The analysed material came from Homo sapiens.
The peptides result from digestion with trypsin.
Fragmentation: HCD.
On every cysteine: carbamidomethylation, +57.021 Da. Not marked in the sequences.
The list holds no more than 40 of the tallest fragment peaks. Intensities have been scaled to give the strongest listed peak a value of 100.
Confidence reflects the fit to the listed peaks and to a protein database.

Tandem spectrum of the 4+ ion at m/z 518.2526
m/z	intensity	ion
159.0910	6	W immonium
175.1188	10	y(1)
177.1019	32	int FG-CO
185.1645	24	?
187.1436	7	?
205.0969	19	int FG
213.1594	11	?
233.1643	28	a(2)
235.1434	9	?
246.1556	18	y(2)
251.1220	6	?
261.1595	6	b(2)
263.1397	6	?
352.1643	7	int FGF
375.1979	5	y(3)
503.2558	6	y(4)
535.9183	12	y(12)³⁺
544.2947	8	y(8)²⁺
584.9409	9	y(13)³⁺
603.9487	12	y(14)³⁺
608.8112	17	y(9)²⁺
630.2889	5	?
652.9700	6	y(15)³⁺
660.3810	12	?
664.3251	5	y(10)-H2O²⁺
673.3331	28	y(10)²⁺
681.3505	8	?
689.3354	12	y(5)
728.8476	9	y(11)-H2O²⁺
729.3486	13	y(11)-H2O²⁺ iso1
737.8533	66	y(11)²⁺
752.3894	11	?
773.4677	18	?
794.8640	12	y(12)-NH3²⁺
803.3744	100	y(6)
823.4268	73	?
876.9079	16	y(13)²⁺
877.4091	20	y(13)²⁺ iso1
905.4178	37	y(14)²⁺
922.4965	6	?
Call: IFGFMEEERKNWQEAR (confidence 0.99)
Elemental formula: C92H136N26O27S
Monoisotopic mass: 2068.9789 Da
Precursor mass error: +1.2 ppm
From protein: Macrophage mannose receptor 1 (MRC1, P22897)
Position in protein: 959-974